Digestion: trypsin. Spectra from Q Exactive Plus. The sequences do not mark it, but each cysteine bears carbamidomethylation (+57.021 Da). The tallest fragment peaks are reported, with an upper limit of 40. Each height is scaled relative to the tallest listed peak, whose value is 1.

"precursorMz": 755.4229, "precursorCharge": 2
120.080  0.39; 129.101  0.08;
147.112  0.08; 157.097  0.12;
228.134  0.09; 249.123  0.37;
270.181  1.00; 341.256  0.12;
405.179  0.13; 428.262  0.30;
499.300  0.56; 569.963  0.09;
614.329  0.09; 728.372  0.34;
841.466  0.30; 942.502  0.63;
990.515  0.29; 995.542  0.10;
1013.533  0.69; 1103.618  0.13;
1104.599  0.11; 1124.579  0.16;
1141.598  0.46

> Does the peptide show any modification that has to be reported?
No modification to report.

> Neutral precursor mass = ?
1508.831 Da, obtained as 2 × (m/z − 1.00728).

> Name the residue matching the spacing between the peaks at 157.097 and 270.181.
Subtraction gives 113.084, which matches the residue mass of leucine or isoleucine (L/I) (113.084).

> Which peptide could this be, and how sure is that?
GVLVQATLNDAPVGR
Confidence: very high

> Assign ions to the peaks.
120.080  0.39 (none); 129.101  0.08 (a2);
147.112  0.08 (none); 157.097  0.12 (b2);
228.134  0.09 (int VQ); 249.123  0.37 (none);
270.181  1.00 (b3); 341.256  0.12 (none);
405.179  0.13 (none); 428.262  0.30 (y4);
499.300  0.56 (y5); 569.963  0.09 (none);
614.329  0.09 (y6); 728.372  0.34 (y7);
841.466  0.30 (y8); 942.502  0.63 (y9);
990.515  0.29 (none); 995.542  0.10 (y10-H2O);
1013.533  0.69 (y10); 1103.618  0.13 (none);
1104.599  0.11 (none); 1124.579  0.16 (y11-NH3);
1141.598  0.46 (y11)

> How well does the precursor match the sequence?
+0.1 ppm, based on a calculated m/z of 755.4228.

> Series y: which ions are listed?
y4, y5, y6, y7, y8, y9, y10 and y11.

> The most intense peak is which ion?
At m/z 270.181: b3, corresponding to the first 3 residues (GVL), charge 1+.